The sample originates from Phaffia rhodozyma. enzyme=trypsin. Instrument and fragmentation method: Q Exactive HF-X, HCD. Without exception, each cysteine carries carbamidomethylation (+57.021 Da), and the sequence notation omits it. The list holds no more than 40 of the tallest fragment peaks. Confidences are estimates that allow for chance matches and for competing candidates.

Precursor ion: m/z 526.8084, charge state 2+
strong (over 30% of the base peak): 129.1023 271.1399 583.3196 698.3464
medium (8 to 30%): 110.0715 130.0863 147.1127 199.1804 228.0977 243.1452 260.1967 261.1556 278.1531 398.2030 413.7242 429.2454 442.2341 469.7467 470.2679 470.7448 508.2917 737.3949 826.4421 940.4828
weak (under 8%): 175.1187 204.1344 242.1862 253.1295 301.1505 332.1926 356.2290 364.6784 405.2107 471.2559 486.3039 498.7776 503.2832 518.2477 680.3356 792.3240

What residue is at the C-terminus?
Lysine, written K.

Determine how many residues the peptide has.
It contains 11 residues.

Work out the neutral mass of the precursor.
A neutral mass of 1051.602 Da follows from (m/z − 1.00728) × 2.

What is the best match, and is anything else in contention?
ILKDGPPAGGK
Confidence: 0.99
Other contenders: nothing close

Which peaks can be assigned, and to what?
698.3464: y8; 583.3196: y7; 129.1023: y1-H2O; 413.7242: y9²⁺; 429.2454: y5; 398.2030: int(KDGP); 147.1127: y1; 826.4421: y9; 261.1556: y3; 199.1804: a2; 470.2679: y10²⁺; 130.0863: y1-NH3; 243.1452: y3-H2O; 332.1926: y4; 680.3356: y8-H2O; 242.1862: int(LK); 204.1344: y2; 301.1505: int(KDG); 405.2107: y9-NH3²⁺

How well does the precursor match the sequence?
The expected m/z is 526.8086, making the error -0.3 ppm.